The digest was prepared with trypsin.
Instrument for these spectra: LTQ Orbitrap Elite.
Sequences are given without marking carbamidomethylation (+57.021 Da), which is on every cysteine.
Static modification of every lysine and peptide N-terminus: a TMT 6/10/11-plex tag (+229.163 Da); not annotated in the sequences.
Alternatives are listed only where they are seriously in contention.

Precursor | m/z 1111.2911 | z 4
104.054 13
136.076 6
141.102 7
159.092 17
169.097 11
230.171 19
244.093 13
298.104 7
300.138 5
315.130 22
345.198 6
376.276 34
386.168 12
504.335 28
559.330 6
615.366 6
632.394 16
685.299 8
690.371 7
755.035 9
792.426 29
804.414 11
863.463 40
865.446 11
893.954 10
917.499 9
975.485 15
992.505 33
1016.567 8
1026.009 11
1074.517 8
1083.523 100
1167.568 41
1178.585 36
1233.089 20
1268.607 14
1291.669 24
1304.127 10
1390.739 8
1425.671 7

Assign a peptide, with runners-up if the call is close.
#1 DTLMNLVQGNREEGYTDPAMAAQDAMVLWEACQQK	high, 99%

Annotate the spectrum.
1083.523 [b17++] | 1167.568 [b19++] | 863.463 [y5] | 1178.585 [y7] | 376.276 [y1] | 992.505 [y6] | 792.426 [y4] | 504.335 [y2] | 1291.669 [y8] | 315.130 [internal AQD] | 1233.089 [b20++] | 230.171 [whole tag] | 159.092 [imm W] | 632.394 [y3] | 975.485 [b15++] | 1268.607 [b21++] | 244.093 [internal QD] | 104.054 [imm M] | 386.168 [internal AAQD] | 1026.009 [b16++] | 865.446 [b13++] | 169.097 [internal PA] | 804.414 [b5] | 893.954 [b14++] | 1304.127 [b22++] | 917.499 [b6] | 1016.567 [b7] | 1074.517 [b17-H2O++] | 1390.739 [y9] | 141.102 [internal PA-CO] | 1425.671 [b24++] | 690.371 [b4] | 345.198 [b1] | 615.366 [y3-NH3] | 136.076 [imm Y] | 559.330 [b3] | 300.138 [internal PAM]

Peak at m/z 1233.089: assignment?
m/z 1233.089 is identified as b20++, representing the first 20 residues (DTLMNLVQGNREEGYTDPAM), charge 2+.

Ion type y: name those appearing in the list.
y1, y2, y3, y4, y5, y6, y7, y8 and y9.